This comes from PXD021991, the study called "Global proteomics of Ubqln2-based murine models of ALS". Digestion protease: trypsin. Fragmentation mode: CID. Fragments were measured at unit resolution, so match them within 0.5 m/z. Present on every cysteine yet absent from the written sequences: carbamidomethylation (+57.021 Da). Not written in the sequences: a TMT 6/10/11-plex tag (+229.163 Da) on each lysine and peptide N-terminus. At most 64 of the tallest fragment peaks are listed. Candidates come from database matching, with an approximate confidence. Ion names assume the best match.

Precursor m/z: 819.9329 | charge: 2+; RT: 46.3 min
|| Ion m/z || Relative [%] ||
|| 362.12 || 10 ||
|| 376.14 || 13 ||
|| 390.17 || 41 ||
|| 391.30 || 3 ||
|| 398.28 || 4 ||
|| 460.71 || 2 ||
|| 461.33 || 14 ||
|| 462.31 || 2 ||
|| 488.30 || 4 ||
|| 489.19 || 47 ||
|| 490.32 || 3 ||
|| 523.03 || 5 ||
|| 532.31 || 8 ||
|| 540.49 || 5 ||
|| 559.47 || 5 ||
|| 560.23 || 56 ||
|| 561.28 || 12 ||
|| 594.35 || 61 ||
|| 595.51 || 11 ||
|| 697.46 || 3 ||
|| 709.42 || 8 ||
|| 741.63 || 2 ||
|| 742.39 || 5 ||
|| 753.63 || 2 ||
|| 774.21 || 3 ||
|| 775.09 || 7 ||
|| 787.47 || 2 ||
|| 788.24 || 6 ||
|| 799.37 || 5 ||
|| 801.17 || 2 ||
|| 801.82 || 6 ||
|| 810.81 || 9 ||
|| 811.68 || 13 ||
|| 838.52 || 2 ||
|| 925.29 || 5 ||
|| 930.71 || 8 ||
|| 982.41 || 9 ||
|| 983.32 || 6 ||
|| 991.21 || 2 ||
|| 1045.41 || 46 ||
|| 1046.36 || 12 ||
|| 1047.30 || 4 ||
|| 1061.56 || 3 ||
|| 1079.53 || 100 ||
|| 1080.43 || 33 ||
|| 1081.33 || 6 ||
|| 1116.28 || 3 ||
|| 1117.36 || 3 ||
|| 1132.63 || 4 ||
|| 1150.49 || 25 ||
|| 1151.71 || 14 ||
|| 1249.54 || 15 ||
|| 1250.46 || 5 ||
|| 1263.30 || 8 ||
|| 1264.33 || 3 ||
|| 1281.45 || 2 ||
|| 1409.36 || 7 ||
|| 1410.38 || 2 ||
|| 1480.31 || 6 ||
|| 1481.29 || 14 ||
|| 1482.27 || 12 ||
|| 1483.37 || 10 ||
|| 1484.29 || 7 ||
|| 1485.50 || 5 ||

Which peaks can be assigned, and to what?
m/z 376.14: y1 +K
m/z 594.35: y3 +AF
m/z 709.42: y4 +D
m/z 838.52: y5 +E
m/z 982.41: y7 +GS
m/z 1079.53: y8 +P
m/z 1150.49: y9 +A
m/z 1249.54: y10 +V
m/z 390.17: b1 +C
m/z 489.19: b2 +V
m/z 560.23: b3 +A
m/z 1045.41: b8
m/z 1061.56: y8-18
m/z 1132.63: y9-18
m/z 362.12: a1
m/z 461.33: a2
m/z 532.31: a3
m/z 810.81: parent-18^2+
m/z 811.68: parent-17^2+
m/z 391.30: b1 isotope
m/z 490.32: b2 isotope
m/z 561.28: b3 isotope
m/z 595.51: y3 isotope
m/z 983.32: y7 isotope
m/z 1046.36: b8 isotope
m/z 1080.43: y8 isotope
m/z 1250.46: y10 isotope

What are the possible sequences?
CVAPGSEDAFK (99%)

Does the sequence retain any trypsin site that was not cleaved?
Zero.